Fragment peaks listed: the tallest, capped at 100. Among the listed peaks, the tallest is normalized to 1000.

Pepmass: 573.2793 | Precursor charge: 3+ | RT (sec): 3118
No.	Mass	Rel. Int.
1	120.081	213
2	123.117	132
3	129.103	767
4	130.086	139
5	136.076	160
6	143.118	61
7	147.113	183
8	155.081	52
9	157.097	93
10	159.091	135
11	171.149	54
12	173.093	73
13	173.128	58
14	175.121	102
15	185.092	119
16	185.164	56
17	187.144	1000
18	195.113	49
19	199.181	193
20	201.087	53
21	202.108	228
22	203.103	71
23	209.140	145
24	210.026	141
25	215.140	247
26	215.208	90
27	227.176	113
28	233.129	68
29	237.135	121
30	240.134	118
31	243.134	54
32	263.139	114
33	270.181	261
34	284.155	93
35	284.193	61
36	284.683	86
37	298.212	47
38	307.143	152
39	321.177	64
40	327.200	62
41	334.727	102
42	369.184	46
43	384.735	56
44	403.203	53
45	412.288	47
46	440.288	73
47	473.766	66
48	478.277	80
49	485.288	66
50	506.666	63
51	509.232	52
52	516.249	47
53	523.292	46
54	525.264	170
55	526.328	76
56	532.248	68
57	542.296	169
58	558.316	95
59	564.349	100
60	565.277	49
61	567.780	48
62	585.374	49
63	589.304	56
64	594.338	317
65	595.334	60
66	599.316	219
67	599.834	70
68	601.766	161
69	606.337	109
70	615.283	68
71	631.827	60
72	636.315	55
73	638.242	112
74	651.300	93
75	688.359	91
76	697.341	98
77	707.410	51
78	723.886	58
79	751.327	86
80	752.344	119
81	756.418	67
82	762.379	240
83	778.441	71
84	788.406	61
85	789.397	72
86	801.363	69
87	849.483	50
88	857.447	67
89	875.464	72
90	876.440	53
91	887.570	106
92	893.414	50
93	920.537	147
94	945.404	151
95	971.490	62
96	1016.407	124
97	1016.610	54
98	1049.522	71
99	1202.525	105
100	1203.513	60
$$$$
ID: TLTTVWAGHLSDEC[Carbamidomethyl]K (confidence 0.99)
Mass error: +1.1 ppm
Matched intensity: 31%
Bond coverage: 8 of 14
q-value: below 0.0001
Source protein: Ribosomal protein L3 (Esi_0110_0046, D7FHR5)
Organism: Ectocarpus siliculosus
Order taken from the database: T1-L2, W6-A7, G8-H9, S11-E13
Fragment ions:
ion	m/z
y1-H2O	129.10
y1-NH3	130.09
y1	147.11
imm(W)	159.09
a2	187.14
b2	215.14
y2	307.14
y10^2+	601.77
y5	638.24
y11^2+	651.30
b13-H2O^2+	697.34
y6	751.33
y13^2+	752.34
y8	945.40
y10	1202.53
Apparently also in the isolation window: GVLLYGPPGSGK (2+), giving b2 157.10, b3 270.18, y6 542.30, y7 599.32, y8 762.38, y9 875.46

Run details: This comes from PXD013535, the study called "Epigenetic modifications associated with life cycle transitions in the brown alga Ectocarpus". The sample material stems from Ectocarpus siliculosus. The sample: strain: Ec32; material: histones from isolated nuclei; extract: acid-extracted histones, SDS-PAGE gel band, protease digest. Protease for the digest: trypsin. The instrument in this experiment was Q Exactive HF-X; ions were fragmented by HCD.